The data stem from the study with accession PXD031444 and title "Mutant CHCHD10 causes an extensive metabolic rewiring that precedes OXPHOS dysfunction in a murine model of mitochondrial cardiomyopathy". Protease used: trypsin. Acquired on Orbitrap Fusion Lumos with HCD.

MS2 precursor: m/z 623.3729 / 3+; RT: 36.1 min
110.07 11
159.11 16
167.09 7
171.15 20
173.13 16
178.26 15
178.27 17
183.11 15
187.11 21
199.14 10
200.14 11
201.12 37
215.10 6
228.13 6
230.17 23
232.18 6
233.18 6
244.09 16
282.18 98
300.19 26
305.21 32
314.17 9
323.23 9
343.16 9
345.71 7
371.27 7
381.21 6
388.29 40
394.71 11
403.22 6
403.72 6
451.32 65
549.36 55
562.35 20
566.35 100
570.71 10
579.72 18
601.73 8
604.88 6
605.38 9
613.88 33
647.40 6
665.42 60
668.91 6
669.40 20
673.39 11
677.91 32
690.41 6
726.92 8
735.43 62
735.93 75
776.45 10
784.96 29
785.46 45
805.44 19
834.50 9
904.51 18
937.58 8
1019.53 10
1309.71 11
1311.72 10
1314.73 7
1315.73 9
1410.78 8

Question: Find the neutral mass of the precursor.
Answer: 1867.097 Da, from (m/z − 1.00728) × 3.

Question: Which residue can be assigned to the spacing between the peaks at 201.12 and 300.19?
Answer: The spacing of 99.07 matches valine (V), whose residue mass is 99.07.

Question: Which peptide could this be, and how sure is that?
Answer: LSVVDQEK(tmtpro)VDK(tmtpro) (almost certain, 99%)

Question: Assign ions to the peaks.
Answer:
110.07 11 unassigned
159.11 16 int. SV-CO
167.09 7 unassigned
171.15 20 int. VV-CO
173.13 16 a2
178.26 15 unassigned
178.27 17 unassigned
183.11 15 b2-H2O
187.11 21 int. SV
199.14 10 int. VV
200.14 11 unassigned
201.12 37 b2
215.10 6 int. VD
228.13 6 unassigned
230.17 23 unassigned
232.18 6 unassigned
233.18 6 unassigned
244.09 16 int. DQ
282.18 98 b3-H2O
300.19 26 b3
305.21 32 tag ion
314.17 9 int. VVD
323.23 9 unassigned
343.16 9 int. VDQ
345.71 7 unassigned
371.27 7 unassigned
381.21 6 unassigned
388.29 40 unassigned
394.71 11 unassigned
403.22 6 unassigned
403.72 6 unassigned
451.32 65 y1
549.36 55 y4++
562.35 20 int. EK(tmtpro)
566.35 100 y2
570.71 10 unassigned
579.72 18 unassigned
601.73 8 unassigned
604.88 6 y5-H2O++
605.38 9 y5-H2O++ isotope
613.88 33 y5++
647.40 6 y3-H2O
665.42 60 y3
668.91 6 y6-H2O++
669.40 20 y6-NH3++
673.39 11 unassigned
677.91 32 y6++
690.41 6 int. QEK(tmtpro)
726.92 8 y7-NH3++
735.43 62 y7++
735.93 75 y7++ isotope
776.45 10 y8-NH3++
784.96 29 y8++
785.46 45 y8++ isotope
805.44 19 int. DQEK(tmtpro)
834.50 9 y9++
904.51 18 unassigned
937.58 8 unassigned
1019.53 10 unassigned
1309.71 11 unassigned
1311.72 10 unassigned
1314.73 7 unassigned
1315.73 9 unassigned
1410.78 8 unassigned